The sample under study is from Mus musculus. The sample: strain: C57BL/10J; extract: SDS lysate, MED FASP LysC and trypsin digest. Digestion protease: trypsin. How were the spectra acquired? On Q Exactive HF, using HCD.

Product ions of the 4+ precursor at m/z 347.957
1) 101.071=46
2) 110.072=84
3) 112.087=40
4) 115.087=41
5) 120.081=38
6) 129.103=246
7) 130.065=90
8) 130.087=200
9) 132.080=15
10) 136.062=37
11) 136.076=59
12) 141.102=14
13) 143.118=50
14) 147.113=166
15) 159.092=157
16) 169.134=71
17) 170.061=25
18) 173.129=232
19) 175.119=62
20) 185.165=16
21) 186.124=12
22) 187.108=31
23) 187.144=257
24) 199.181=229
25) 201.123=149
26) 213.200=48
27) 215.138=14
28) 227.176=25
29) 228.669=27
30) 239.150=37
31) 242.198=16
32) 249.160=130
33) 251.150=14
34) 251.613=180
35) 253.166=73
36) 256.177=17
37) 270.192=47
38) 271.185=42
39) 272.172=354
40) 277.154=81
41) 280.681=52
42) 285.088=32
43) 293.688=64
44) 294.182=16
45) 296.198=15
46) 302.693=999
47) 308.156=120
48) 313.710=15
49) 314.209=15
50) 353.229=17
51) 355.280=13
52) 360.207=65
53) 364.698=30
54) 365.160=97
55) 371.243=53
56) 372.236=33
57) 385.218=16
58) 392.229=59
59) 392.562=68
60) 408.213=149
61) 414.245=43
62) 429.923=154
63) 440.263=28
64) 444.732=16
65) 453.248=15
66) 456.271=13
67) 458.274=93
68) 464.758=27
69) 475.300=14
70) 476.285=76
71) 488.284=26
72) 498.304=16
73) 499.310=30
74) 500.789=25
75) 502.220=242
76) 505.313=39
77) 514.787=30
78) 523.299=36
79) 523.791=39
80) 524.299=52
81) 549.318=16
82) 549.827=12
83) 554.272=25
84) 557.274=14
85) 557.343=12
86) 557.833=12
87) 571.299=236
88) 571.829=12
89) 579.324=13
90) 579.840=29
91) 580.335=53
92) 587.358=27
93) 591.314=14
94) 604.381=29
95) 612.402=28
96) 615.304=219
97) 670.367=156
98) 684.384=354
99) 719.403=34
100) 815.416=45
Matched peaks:
  112.087 Imm-R-NH3
  129.103 y1-H2O+
  130.087 y1-NH3+
  147.113 y1+
  159.092 Imm-W
  186.124 b3++
  187.144 a2+
  215.138 b2+
  293.688 y5-H2O++
  294.182 y5-NH3++
  302.693 y5++
  353.229 b3-H2O+
  360.207 y6++
  371.243 b3+
  392.229 y9+++
  392.562 y9+++ iso1
  429.923 y10+++
  444.732 y7-NH3++
  453.248 y7++
  456.271 RIW internal
  458.274 VRTT internal
  488.284 y4-NH3+
  500.789 y8-H2O++
  505.313 y4+
  571.299 RIWD internal
  579.324 y9-NH3++
  587.358 y5-NH3+
  604.381 y5+
  719.403 y6+
Ranked matches:
#1 TIRIWDVRTTK (0.99)
Mods: none
Intensity explained: 41%
Cleavages seen: 8 of 10
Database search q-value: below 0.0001
From protein: THO complex subunit 3 (Thoc3, Q8VE80)
Protein positions: 123-133
Measured neutral mass: 1387.799 Da